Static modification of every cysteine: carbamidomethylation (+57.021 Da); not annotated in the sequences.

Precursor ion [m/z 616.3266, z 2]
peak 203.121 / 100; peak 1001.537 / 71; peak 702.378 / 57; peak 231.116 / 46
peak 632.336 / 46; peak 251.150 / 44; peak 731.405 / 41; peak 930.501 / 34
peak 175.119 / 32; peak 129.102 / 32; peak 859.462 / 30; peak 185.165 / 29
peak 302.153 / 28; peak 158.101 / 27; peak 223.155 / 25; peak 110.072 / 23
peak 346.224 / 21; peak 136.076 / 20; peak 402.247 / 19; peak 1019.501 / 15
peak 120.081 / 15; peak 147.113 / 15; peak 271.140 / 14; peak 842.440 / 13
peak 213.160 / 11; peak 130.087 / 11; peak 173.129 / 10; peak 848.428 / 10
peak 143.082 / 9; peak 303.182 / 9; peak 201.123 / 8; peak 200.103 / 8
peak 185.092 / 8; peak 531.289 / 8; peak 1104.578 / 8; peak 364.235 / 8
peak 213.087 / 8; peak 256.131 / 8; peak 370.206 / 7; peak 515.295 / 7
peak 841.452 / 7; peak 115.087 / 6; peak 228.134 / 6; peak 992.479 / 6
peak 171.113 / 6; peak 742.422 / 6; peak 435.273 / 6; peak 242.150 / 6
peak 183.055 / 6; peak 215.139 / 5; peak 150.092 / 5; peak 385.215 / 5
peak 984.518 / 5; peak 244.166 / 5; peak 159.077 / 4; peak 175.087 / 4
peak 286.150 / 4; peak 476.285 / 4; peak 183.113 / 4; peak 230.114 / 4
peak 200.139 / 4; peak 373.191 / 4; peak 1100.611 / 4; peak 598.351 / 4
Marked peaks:
- y1 +R, 175.119
- y3 +GA, 303.182
- y4 +V, 402.247
- y5 +E, 531.289
- y6 +T, 632.336
- y7 +V, 731.405
- y8 +Q, 859.462
- y9 +A, 930.501
- y10 +A, 1001.537
- y11 +V, 1100.611
- b2 +MV, 231.116
- b3 +A, 302.153
- b4 +A, 373.191
- y3-NH3, 286.150
- y8-H2O, 841.452
- y8-NH3, 842.440
- y10-NH3, 984.518
- a2, 203.121
- internal AA-CO, 115.087
- internal AA, 143.082
- internal VA, 171.113
- internal VT-CO, 173.129
- internal VT-H2O, 183.113
- internal AQ, 200.103
- internal QV-CO, 200.139
- internal VT, 201.123
- internal QV, 228.134
- internal VAA, 242.150
- internal AAQ, 271.140
- internal VAAQ, 370.206
Putative IDs:
* MVAAQVTEVGAR (confidence 99%)
Chemical formula: C51H90N16O17S | Calculated mass: 1230.6391 Da | Error: -0.3 ppm | Explained intensity: 56% | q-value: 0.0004 | Neutral mass: 1230.639 Da | Stretches of unproven order: G10-A11

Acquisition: The study covers Spodoptera frugiperda and Trichoplusia ni. The protein sample was treated with trypsin for digestion. The peak lists were processed by MaxQuant, which moves fragments of known charge to their 1+ m/z.